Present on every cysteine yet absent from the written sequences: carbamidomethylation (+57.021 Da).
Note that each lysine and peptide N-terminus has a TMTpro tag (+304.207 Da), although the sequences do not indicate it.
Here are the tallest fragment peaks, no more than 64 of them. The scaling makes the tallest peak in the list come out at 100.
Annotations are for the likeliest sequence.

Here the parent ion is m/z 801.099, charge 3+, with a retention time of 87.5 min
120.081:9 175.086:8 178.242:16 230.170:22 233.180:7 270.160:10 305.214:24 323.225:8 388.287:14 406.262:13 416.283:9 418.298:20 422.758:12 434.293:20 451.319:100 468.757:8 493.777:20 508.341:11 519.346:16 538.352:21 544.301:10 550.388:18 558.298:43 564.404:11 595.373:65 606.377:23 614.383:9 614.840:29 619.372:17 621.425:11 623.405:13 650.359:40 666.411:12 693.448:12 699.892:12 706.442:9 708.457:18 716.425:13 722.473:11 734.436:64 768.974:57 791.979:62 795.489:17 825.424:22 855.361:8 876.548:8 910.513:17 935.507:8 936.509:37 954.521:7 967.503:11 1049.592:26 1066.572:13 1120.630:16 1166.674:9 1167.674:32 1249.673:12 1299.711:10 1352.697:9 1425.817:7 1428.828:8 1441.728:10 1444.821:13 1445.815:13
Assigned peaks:
| m/z | ion |
|---|---|
| 305.214 | intact tag |
| 406.262 | b1 |
| 434.293 | y1-NH3 |
| 451.319 | y1 |
| 519.346 | b2 |
| 538.352 | y2 |
| 595.373 | y3 |
| 606.377 | b3 |
| 706.442 | a4 |
| 708.457 | y4 |
| 716.425 | b4-H2O |
| 734.436 | b4 |
| 795.489 | y5 |
| 825.424 | y12-H2O^2+ |
| 910.513 | y6 |
| 936.509 | b5 |
| 1049.592 | b6 |
| 1120.630 | b7 |
| 1249.673 | b8 |
| 1352.697 | y10 |
Interpretation: TLSQW(+15.99)IAENQDSLGSK
Estimated probability: 0.90
Other candidates: none in contention
PTMs: oxidation on W5; Formula: C92[13C]14H171N23[15N]4O35; Monoisotopic mass: 2400.2782 Da; Bonds covered: 14 of 15; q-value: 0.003; Organism: Homo sapiens

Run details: The origin of the sample is Homo sapiens. Cell pellets lysed in NP-40 buffer with protease and phosphatase inhibitors; 50 µg protein trypsin-digested, TMTpro labelled, fractionated, and analysed on an Orbitrap Fusion Lumos with MS2 acquisition. Experimental condition: strain: GSC456; material: glioblastoma stem cells; health: glioblastoma; fraction: 04. Protease: trypsin. Instrument = Orbitrap Fusion Lumos; fragmentation = HCD.